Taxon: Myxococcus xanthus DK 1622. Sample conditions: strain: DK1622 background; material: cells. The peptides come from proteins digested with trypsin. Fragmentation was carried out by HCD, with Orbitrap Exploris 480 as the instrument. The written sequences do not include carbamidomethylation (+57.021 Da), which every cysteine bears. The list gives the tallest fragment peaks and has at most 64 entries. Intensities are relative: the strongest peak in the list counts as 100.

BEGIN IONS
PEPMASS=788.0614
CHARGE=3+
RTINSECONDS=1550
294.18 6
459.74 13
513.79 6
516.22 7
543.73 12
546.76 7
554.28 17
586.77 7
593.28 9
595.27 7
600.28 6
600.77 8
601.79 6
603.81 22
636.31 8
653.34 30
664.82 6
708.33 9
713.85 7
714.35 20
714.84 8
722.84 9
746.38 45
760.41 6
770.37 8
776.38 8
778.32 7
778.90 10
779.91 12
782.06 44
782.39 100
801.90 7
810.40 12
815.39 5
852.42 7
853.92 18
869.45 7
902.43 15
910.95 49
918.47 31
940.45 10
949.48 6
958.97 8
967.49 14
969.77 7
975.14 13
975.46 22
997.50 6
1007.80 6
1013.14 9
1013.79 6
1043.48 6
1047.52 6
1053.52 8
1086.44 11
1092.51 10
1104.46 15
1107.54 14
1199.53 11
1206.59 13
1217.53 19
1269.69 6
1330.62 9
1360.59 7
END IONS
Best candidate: QQGQKEAVPVDLEPLGNDQFK with a sodium ion in place of a proton (+21.982 Da); the site is not settled - 0.40
Matched peaks:
782.39  parent-17(3+)
782.06  parent-18(3+)
918.47  y8
714.35  b13-17(2+)
459.74  y8(2+)
722.84  b13(2+)
708.33  y6
593.28  b11-17(2+)
1053.52  y19(2+)
770.37  b7
869.45  b8
713.85  b13-18(2+)
852.42  b8-17
949.48  b9-17
1047.52  y9
294.18  y2
601.79  b11(2+)